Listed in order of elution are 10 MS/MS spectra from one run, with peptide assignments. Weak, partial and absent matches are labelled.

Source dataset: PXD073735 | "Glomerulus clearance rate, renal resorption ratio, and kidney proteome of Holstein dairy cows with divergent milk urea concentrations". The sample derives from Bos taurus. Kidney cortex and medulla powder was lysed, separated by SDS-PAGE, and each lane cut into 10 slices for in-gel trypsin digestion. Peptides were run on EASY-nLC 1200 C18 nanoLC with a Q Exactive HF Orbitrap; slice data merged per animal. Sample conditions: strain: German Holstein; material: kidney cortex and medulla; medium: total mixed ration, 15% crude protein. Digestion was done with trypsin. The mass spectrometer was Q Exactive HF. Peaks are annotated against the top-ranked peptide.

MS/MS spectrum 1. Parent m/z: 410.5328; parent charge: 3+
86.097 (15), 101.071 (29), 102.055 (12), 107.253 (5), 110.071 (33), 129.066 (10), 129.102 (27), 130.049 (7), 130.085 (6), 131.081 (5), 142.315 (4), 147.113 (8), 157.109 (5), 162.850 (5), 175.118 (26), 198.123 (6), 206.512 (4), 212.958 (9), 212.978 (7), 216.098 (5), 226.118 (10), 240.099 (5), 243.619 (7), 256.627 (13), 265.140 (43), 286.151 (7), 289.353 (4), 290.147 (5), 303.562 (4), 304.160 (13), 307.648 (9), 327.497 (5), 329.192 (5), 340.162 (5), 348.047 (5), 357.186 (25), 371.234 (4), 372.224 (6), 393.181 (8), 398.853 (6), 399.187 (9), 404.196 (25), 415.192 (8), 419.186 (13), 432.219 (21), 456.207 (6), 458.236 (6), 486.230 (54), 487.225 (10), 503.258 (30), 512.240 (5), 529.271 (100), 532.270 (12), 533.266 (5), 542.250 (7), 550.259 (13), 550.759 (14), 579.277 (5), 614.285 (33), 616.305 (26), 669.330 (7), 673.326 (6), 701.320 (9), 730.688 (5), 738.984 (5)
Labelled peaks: E immonium 102.055; y1-H2O 157.109; y1 175.118; y5-NH3++ 256.627; y5++ 265.140; int. ER 286.151; b6++ 307.648; y4-NH3 415.192; y4 432.219; y9-NH3++ 486.230; y5-NH3 512.240; y5 529.271; b6 614.285; y6 616.305; a7 673.326; b7 701.320
Sequence: GPSSERSPDAAR
Conf.: medium, 75%
Next best: anything else (very low, 25%)
Precursor neutral mass: 1228.577 Da

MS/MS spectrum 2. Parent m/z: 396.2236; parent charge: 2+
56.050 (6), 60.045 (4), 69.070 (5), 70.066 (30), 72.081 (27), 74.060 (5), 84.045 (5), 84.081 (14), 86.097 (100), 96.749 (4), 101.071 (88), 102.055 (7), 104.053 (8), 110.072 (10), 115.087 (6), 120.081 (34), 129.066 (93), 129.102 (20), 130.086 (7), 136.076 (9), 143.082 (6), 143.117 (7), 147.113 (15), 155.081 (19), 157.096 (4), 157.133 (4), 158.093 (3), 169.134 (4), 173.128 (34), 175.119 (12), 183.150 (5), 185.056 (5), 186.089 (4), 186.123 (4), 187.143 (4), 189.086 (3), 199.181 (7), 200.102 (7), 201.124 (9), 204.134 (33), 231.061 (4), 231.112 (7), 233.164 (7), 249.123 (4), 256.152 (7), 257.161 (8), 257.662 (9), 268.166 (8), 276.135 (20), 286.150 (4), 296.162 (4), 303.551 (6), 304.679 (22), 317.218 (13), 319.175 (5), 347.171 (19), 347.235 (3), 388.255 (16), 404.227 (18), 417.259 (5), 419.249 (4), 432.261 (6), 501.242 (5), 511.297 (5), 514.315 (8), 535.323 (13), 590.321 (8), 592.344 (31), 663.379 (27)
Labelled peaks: K-NH3 immonium 84.081; L/I immonium 86.097; a2 101.071; int. AA-CO 115.087; F immonium 120.081; b2 129.066; y1-H2O 129.102; y1-NH3 130.086; int. AA 143.082; y1 147.113; y2-H2O 186.123; b3 200.102; y2 204.134; y5++ 268.166; int. AGF 276.135; y3 317.218; int. AAGF 347.171; y4 388.255; y5 535.323; y6 592.344; y7 663.379
Sequence: GAAGFAIGK
Conf.: high, 99%
Modifications: none
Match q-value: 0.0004
From protein: Small ribosomal subunit protein uS5m (MRPS5, Q2KID9)
Precursor neutral mass: 790.433 Da

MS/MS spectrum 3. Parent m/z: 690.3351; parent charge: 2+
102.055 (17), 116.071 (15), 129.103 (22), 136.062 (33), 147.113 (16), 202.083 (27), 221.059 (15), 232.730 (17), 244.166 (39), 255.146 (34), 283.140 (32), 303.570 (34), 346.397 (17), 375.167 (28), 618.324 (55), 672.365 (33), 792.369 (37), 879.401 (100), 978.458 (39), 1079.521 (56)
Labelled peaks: y1-H2O 129.103; y1 147.113; b3 202.083; y2 244.166; b4-H2O 283.140; int. PYN 375.167; y5 618.324; y6 792.369; y7 879.401; y8 978.458; y9 1079.521
Sequence: GGSVTVSC[Propionamide]PYNPK
Conf.: high, 99%
Modifications: propionamide on C8
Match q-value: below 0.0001
From protein: Polymeric immunoglobulin receptor (PIGR, P81265)
Precursor neutral mass: 1378.656 Da

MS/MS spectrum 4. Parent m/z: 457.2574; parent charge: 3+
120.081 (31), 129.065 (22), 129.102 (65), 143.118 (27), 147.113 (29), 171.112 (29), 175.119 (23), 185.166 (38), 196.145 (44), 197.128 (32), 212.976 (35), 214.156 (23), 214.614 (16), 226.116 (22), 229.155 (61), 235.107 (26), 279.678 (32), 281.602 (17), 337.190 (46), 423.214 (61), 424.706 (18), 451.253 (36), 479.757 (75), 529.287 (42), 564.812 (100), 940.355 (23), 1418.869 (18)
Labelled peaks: int. AV-CO 143.118; int. AV 171.112; y1 175.119; a2 214.156; y4++ 279.678; y5++ 337.190; y7++ 423.214; precursor-H2O+++ 451.253; y8++ 479.757; y9++ 529.287; y10++ 564.812
Sequence: QLAVIGDDINRR
Conf.: high, 99%
Modifications: none
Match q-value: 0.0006
From protein: Bcl-2 homologous antagonist/killer (BAK1, F6Q2T9)
Precursor neutral mass: 1368.750 Da

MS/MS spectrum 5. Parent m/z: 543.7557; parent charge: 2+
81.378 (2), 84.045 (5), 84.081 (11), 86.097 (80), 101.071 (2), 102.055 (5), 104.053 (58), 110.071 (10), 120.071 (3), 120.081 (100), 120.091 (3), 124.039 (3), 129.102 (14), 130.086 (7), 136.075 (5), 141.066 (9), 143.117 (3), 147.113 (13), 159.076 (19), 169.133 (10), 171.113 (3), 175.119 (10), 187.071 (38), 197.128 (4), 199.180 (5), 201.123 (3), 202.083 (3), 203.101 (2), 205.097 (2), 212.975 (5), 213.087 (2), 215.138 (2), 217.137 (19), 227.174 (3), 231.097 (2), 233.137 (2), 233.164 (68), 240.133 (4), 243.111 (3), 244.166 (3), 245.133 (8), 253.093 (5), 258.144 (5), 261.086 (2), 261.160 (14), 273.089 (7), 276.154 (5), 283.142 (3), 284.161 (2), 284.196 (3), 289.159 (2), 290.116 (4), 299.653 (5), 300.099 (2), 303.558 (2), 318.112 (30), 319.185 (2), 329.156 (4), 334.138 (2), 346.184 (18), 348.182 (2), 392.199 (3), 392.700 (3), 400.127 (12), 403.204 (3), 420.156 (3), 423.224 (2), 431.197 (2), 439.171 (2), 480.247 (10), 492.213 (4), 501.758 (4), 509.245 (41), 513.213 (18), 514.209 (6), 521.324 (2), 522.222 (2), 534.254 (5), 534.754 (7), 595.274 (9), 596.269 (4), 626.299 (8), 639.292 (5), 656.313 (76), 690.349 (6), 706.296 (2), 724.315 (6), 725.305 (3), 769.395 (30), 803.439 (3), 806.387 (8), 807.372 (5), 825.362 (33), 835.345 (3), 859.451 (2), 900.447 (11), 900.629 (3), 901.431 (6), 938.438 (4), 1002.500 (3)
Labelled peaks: E-H2O immonium 84.045; L/I immonium 86.097; E immonium 102.055; M immonium 104.053; F immonium 120.081; Y immonium 136.075; a2 159.076; y1 175.119; b2 187.071; int. ML-CO 217.137; int. LF-CO 233.164; int. ML 245.133; int. LF 261.160; y2 289.159; a3 290.116; b3-H2O 300.099; b3 318.112; y3-NH3 329.156; y3 346.184; int. MLF 392.199; a4 403.204; b4 431.197; y4-NH3 492.213; y4 509.245; precursor-H2O++ 534.754; y5-NH3 639.292; y5 656.313; y6 769.395; y7 900.447
Sequence: GEMLFYGNR
Conf.: high, 99%
Modifications: none
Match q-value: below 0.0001
From protein: Queuosine 5'-phosphate N-glycosylase/hydrolase (QNG1, Q1JP73)
Precursor neutral mass: 1085.497 Da
Likely interfering peptide: DHM[Oxidation]LIPVSNSELEK [z=3] - y1 147.113; b2 253.093; y2 276.154; b3 400.127; b4 513.213; b5 626.299; y7 806.387

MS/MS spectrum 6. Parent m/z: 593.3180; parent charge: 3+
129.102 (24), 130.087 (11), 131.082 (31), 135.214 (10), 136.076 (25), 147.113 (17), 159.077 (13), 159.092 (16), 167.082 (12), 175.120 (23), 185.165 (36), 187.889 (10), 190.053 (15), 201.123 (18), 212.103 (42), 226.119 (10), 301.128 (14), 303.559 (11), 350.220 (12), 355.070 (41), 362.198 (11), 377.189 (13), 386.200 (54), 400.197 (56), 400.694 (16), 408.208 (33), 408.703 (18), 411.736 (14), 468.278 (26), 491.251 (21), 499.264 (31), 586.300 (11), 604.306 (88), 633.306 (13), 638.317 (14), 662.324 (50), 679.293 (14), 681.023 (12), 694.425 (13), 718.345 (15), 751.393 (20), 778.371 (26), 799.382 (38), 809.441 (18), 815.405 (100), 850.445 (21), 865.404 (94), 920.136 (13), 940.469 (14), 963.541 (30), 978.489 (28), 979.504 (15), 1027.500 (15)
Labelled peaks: y1-H2O 129.102; y1-NH3 130.087; y1 147.113; W immonium 159.092; a2 185.165; b3 350.220; y7++ 408.208; y5-H2O 586.300; y5 604.306; y6 718.345; y7 815.405; b7 850.445; b8 963.541
Sequence: VIHKDWALPNPSWSK
Conf.: fairly high, 90%
Modifications: none
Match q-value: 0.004
From protein: Acyl-coenzyme A thioesterase THEM4 (THEM4, A1A4L1)
Precursor neutral mass: 1776.932 Da

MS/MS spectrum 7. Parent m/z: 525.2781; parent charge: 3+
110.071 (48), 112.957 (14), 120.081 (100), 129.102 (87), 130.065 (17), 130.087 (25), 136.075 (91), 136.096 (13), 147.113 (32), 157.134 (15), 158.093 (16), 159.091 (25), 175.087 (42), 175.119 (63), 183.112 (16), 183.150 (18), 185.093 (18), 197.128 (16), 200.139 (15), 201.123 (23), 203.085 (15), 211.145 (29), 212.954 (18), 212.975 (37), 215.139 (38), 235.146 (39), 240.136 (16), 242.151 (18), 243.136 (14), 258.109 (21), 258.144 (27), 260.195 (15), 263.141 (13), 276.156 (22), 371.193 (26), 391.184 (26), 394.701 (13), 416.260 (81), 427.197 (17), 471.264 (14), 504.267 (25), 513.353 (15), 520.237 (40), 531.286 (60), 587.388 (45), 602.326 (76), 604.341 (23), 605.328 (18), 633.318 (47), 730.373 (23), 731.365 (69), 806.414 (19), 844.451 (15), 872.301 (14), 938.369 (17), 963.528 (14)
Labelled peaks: Y immonium 136.075; y1-NH3 158.093; y1 175.119; a2 235.146; int. GAL 242.151; b2 263.141; int. QEL 371.193; y4 416.260; b4 520.237; y5 531.286; y6 602.326; a5 605.328; b5 633.318; b6 730.373; y7 731.365; y8 844.451
Sequence: YVQELPLEADGALR
Conf.: high, 99%
Modifications: none
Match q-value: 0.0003
From protein: von Willebrand factor A domain-containing protein 5A (VWA5A, F1N0E6)
Precursor neutral mass: 1572.812 Da

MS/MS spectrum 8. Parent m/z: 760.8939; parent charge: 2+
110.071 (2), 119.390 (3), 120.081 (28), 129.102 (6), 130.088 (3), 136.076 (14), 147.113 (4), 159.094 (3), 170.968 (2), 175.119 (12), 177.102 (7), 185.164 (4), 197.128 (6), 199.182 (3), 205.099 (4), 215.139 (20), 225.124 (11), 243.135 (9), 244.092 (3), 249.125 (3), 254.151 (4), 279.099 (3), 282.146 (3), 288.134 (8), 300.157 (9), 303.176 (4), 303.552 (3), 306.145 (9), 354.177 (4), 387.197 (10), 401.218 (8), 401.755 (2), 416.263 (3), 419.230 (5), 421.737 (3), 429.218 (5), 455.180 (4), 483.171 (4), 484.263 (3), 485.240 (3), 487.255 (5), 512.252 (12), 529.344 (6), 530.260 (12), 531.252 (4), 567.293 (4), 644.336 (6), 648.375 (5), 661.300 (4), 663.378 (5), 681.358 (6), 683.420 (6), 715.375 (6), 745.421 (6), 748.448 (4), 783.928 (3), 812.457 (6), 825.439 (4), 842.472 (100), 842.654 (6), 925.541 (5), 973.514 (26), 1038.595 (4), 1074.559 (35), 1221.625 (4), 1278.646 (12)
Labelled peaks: F immonium 120.081; y1 175.119; a2 215.139; b2-H2O 225.124; b2 243.135; int. FT 249.125; b3-H2O 282.146; int. GFT-H2O 288.134; b3 300.157; y2 303.176; int. GFT 306.145; y3 416.263; int. LGFT 419.230; y7++ 421.737; b4-H2O 429.218; y8++ 487.255; y4 529.344; b5-H2O 530.260; b6-H2O 661.300; y6 745.421; y7-NH3 825.439; y7 842.472; y8 973.514; y9 1074.559; y10 1221.625; y11 1278.646
Sequence: ELGFTMPSELLQR
Conf.: high, 99%
Modifications: none
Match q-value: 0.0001
Precursor neutral mass: 1519.773 Da

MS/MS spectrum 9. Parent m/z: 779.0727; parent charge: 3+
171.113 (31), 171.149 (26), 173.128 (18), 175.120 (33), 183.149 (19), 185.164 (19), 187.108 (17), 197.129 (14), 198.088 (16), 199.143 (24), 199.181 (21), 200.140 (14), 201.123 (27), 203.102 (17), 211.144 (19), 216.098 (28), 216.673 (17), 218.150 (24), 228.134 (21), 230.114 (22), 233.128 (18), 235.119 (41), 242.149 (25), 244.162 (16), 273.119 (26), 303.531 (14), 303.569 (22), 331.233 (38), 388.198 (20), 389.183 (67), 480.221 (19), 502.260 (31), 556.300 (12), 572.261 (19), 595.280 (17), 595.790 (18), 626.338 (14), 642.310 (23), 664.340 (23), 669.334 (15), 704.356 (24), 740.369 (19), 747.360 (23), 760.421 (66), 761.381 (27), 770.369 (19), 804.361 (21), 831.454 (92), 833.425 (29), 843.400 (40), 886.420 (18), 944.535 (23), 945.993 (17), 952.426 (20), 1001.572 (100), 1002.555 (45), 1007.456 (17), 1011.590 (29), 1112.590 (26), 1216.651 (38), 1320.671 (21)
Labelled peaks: y2-H2O 200.140; y2-NH3 201.123; b2 203.102; y2 218.150; int. GLA 242.149; int. SQG 273.119; y3 331.233; int. PYQ 389.183; y11-H2O++ 556.300; b6 704.356; y7 760.421; y8 831.454; y9 944.535; y10 1001.572; y11-NH3 1112.590; y12 1216.651
Sequence: TTPYQIAC[Propionamide]GISQGLADNTVIAK
Conf.: fairly high, 90%
Modifications: propionamide on C8
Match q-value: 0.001
From protein: Threonine--tRNA ligase 1, cytoplasmic (TARS1, Q3ZBV8)
Precursor neutral mass: 2334.196 Da

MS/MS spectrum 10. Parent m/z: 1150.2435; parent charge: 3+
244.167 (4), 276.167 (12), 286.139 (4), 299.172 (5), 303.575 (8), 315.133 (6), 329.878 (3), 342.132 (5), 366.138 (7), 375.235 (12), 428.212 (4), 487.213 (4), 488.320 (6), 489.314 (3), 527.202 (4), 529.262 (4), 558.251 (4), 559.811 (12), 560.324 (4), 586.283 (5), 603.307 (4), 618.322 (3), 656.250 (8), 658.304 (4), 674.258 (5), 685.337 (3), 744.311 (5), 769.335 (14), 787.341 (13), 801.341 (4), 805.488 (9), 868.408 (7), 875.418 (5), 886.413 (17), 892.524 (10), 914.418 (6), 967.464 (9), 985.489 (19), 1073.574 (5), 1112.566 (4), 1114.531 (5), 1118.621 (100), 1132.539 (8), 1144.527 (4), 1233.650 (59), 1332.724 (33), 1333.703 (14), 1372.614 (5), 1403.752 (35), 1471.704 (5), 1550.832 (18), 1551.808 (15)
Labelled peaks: y2 276.167; int. AVD 286.139; int. GQI 299.172; b3-H2O 342.132; y3 375.235; int. EGQI 428.212; y4 488.320; y10++ 559.811; b6-H2O 656.250; b6 674.258; b7-H2O 769.335; b7 787.341; y7 805.488; b8-H2O 868.408; b8 886.413; y8 892.524; b9-H2O 967.464; b9 985.489; y10 1118.621; y11 1233.650; y12 1332.724; b14 1372.614; y13 1403.752; b15 1471.704; y14 1550.832
Sequence: EETEGQIVVSGDAGVAGEGLFAVDPESGFLLVTR
Conf.: fairly high, 90%
Modifications: none
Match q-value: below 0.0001
From protein: Cadherin-16 (CDH16, Q5E9G7)
Precursor neutral mass: 3447.709 Da